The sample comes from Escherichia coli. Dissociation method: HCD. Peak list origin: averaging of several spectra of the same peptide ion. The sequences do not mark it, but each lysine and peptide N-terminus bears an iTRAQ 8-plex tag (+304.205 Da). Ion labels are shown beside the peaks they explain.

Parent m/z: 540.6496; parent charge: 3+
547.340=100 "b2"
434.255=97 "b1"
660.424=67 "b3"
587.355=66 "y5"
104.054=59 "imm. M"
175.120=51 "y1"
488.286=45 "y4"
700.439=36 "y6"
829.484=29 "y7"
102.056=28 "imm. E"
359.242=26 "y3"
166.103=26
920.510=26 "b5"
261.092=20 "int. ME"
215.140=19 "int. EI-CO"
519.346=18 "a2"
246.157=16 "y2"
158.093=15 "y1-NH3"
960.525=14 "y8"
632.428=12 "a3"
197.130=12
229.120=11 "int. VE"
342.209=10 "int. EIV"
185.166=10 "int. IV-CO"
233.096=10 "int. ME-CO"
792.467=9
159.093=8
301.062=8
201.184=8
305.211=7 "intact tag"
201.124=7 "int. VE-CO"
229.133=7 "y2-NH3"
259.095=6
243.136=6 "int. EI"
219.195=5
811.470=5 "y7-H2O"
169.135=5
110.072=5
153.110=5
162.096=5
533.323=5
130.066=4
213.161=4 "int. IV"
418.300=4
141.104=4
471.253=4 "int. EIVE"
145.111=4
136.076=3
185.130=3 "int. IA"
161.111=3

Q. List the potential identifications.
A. ELLMEIVEIAR [99%]